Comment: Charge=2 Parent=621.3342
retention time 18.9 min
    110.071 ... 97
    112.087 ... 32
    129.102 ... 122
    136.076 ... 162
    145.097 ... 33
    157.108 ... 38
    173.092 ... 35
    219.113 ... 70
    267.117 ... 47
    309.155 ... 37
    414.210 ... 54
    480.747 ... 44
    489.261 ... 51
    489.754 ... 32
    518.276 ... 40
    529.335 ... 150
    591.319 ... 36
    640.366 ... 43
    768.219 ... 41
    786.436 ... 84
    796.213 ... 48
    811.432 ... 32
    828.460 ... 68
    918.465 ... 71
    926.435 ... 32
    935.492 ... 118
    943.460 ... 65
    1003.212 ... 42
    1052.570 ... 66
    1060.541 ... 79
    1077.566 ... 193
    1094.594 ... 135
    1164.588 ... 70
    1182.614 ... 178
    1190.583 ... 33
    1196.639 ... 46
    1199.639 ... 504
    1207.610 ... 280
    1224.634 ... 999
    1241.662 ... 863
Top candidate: RQEHRNRVF
Assignment confidence: fairly high
Modifications: none
Precursor mass error: +0.1 ppm
Explained intensity: 25%
Backbone bonds with an ion: 2 of 8
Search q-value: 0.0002
Protein match: Probable ATP-dependent RNA helicase DDX6 (DDX6, P26196)
Position in protein: 369-377
Protein's organism: Homo sapiens
Residues the ladder does not order: R1-E3, H4-R7, V8-F9
Fragment annotation:
    110.071 ... 97 [imm(H)]
    112.087 ... 32 [imm(R-NH3)]
    129.102 ... 122 [?]
    136.076 ... 162 [?]
    145.097 ... 33 [?]
    157.108 ... 38 [?]
    173.092 ... 35 [?]
    219.113 ... 70 [?]
    267.117 ... 47 [?]
    309.155 ... 37 [?]
    414.210 ... 54 [b3]
    480.747 ... 44 [b7-NH3++]
    489.261 ... 51 [b7++]
    489.754 ... 32 [?]
    518.276 ... 40 [y4-NH3]
    529.335 ... 150 [?]
    591.319 ... 36 [?]
    640.366 ... 43 [?]
    768.219 ... 41 [?]
    786.436 ... 84 [?]
    796.213 ... 48 [?]
    811.432 ... 32 [y6-NH3]
    828.460 ... 68 [y6]
    918.465 ... 71 [?]
    926.435 ... 32 [?]
    935.492 ... 118 [?]
    943.460 ... 65 [?]
    1003.212 ... 42 [?]
    1052.570 ... 66 [?]
    1060.541 ... 79 [?]
    1077.566 ... 193 [?]
    1094.594 ... 135 [?]
    1164.588 ... 70 [?]
    1182.614 ... 178 [?]
    1190.583 ... 33 [?]
    1196.639 ... 46 [?]
    1199.639 ... 504 [?]
    1207.610 ... 280 [?]
    1224.634 ... 999 [?]
    1241.662 ... 863 [precursor]

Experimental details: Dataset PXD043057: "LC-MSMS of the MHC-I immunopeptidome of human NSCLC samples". Organism: Homo sapiens. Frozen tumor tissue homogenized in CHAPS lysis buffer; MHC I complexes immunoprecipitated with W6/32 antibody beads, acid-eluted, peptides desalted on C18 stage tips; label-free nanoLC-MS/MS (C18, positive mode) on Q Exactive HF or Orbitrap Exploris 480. Sample details: material: lung tumor tissue; clinical group: non-small cell lung carcinoma; extract: MHC class I immunoprecipitation (W6/32), eluted peptides. These are peptides measured without any protease digest.